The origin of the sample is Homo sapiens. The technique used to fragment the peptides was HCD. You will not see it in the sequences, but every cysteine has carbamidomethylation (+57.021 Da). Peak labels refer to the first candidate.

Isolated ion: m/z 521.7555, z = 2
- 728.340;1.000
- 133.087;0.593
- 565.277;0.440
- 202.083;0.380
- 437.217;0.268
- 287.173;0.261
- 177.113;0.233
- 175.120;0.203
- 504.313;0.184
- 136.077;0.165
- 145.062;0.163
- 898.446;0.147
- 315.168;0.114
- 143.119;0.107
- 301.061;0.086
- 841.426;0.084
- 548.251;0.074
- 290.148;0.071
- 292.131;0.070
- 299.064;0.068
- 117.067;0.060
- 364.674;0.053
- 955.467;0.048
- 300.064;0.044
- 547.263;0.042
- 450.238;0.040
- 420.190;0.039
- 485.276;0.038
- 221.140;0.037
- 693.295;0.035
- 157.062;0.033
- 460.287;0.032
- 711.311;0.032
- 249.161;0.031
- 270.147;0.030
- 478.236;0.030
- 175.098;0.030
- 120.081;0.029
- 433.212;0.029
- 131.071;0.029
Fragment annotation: 175.12 y1 +R, 290.15 y2 +D, 437.22 y3 +F, 565.28 y4 +Q, 728.34 y5 +Y, 364.67 y5 2+, 841.43 y6 +L, 898.45 y7 +G, 955.47 y8 +G, 145.06 b2 +SG, 202.08 b3 +G, 315.17 b4 +L, 478.24 b5 +Y, 420.19 y3-NH3, 547.26 y4-H2O, 548.25 y4-NH3, 711.31 y5-NH3, 117.07 a2, 287.17 a4, 450.24 a5, 292.13 internal-YQ, 120.08 immonium F, 136.08 immonium Y
Potential peptides: {"SGGLYQFDR": 0.99}
Chemical formula: C46H67N13O15; Theoretical neutral mass: 1041.4880 Da; Precursor mass error: +8.1 ppm; Matched intensity: 70%; Taxon: Homo sapiens; Order not fixed by the main ion series: none